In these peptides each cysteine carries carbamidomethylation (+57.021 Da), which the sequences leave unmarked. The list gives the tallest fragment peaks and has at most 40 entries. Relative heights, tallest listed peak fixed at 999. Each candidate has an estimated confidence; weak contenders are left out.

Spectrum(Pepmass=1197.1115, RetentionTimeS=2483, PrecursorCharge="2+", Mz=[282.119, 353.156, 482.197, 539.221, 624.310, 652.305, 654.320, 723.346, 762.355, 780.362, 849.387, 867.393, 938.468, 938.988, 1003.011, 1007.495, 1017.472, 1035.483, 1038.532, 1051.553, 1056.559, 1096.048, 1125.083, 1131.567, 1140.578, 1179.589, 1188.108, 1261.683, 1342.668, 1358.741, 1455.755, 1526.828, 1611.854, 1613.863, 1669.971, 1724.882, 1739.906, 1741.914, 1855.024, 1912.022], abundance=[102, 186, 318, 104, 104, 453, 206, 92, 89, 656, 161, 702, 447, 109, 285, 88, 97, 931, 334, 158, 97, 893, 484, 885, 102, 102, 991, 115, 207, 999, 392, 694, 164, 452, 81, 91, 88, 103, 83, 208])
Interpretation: GSHAEGLQSPAPPIIGVQHQADAL (very high, 99%)
Calculated monoisotopic mass: 2392.2135 Da
Mass error: -2.1 ppm
Intensity explained: 96%
Residues the ladder does not order: G1-S2, P10-A11, P13-I14, G16-V17
Peak assignments:
  654.320 y6
  938.468 y9 +GVQ
  1051.553 y10 +I
  1261.683 y12 +PI
  1358.741 y13 +P
  1526.828 y15 +PA
  1613.863 y16 +S
  1741.914 y17 +Q
  1912.022 y19 +GL
  1056.559 y21++ +AE
  1125.083 y22++ +H
  282.119 b3 +GSH
  353.156 b4 +A
  482.197 b5 +E
  539.221 b6 +G
  652.305 b7 +L
  780.362 b8 +Q
  867.393 b9 +S
  1035.483 b11 +PA
  1342.668 b14 +PPI
  1455.755 b15 +I
  1611.854 b17 +GV
  1739.906 b18 +Q
  938.988 b19++ +H
  1003.011 b20++ +Q
  1038.532 b21++ +A
  1096.048 b22++ +D
  1131.567 b23++ +A
  1724.882 y17-NH3
  762.355 b8-H2O
  849.387 b9-H2O
  1017.472 b11-H2O
  624.310 a7
  1007.495 a11
  1188.108 precursor-H2O++

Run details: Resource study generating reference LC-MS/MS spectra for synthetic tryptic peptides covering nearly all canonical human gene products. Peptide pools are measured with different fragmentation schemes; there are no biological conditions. Sample details: run type: standard. The data were collected using HCD fragmentation. Origin: chemical peptide synthesis.